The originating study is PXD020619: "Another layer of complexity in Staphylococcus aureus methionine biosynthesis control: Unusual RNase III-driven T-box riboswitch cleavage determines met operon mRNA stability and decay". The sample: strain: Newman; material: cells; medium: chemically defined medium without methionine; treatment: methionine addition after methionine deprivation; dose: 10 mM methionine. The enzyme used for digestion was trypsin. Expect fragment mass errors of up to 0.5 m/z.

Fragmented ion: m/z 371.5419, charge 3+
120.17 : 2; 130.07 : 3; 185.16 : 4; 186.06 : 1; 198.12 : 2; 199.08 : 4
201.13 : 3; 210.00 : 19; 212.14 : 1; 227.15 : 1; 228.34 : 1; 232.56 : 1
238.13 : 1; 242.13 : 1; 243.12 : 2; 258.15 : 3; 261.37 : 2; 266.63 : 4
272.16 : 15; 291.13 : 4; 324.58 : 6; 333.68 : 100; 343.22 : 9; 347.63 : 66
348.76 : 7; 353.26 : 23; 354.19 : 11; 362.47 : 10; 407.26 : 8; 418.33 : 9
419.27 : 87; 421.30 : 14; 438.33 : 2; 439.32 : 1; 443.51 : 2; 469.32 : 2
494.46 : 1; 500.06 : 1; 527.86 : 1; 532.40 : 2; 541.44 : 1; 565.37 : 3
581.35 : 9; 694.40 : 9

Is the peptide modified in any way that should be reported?
Affirmative: a heavy SILAC label on R2 and a heavy SILAC label on R8.

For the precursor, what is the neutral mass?
Evaluating 3 × (m/z − 1.00728) gives 1111.604 Da.

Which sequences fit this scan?
LR[Label:13C(6)15N(4)]DWLFSR[Label:13C(6)15N(4)] (secure)

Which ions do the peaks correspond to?
185.16 -> y1; 272.16 -> y2; 419.27 -> y3; 210.00 -> y3++; 266.63 -> y4++; 198.12 -> b3++; 581.35 -> b4; 291.13 -> b4++; 694.40 -> b5; 347.63 -> b5++; 421.30 -> b6++; 120.17 -> imm(F)

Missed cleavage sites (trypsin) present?
Missed sites: 0.

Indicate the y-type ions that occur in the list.
y1, y2, y3 and y4.

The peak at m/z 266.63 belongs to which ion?
m/z: 266.63 | Ion: y4++ | Description: the last 4 residues (LFSR), charge 2+